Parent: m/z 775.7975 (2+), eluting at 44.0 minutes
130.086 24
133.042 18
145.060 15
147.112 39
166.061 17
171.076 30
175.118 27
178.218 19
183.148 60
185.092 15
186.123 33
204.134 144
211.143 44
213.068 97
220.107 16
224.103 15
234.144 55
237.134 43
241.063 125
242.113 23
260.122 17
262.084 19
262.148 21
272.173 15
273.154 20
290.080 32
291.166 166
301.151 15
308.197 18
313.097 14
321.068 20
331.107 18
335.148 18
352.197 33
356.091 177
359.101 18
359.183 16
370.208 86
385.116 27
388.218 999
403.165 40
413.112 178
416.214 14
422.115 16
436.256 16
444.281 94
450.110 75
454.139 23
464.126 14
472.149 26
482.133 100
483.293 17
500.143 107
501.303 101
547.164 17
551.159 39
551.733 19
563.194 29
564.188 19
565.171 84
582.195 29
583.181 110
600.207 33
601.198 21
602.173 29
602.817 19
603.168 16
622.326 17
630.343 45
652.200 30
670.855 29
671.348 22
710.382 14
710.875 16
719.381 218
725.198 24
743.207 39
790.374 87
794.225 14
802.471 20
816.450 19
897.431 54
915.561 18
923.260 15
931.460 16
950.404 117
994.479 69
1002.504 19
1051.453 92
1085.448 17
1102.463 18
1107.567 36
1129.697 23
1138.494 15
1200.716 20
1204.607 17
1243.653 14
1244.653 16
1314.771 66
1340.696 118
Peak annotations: {"y1 +K": 147.112, "y2 +G": 204.134, "y3 +S": 291.166, "y4 +P": 388.218, "y5 +L": 501.303, "y6 +E": 630.343, "y7 +C(cam)": 790.374, "y8 +C(cam)": 950.404, "y9 +T": 1051.453, "y10 +S": 1138.494, "b2 +C(pyrocam)P": 241.063, "b3 +D": 356.091, "b4 +G": 413.112, "b5 +S": 500.143, "y1-NH3": 130.086, "y2-H2O": 186.123, "y3-H2O": 273.154, "y4-H2O": 370.208, "y5-H2O": 483.293, "b5-H2O": 482.133, "b6-H2O": 583.181, "b7-H2O": 743.207, "a2": 213.068, "a4": 385.116, "a5": 472.149, "int. GS": 145.060, "int. LP-CO": 183.148, "int. PS": 185.092, "int. LP": 211.143, "int. PSG-H2O": 224.103, "int. PSG": 242.113, "int. TC(cam)": 262.084, "int. C(cam)E": 290.080, "int. C(cam)C(cam)": 321.068, "int. C(cam)EL": 403.165, "int. TC(cam)C(cam)": 422.115, "int. C(cam)C(cam)E": 450.110, "int. TC(cam)C(cam)E": 551.159, "int. C(cam)C(cam)EL": 563.194, "imm(C(cam))": 133.042}
Best match: C(pyrocam)PDGSTC(cam)C(cam)ELPSGK
Probability correct: 0.75
Measured neutral mass: 1549.580 Da

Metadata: Organism: Homo sapiens. Conditions of this sample: material: retinal pigment epithelium, organelle-enriched fraction; clinical group: early AMD (Minnesota Grading System stage 2). Peptides were generated by digestion with trypsin. Tandem mass spectra were obtained on Orbitrap Fusion Lumos.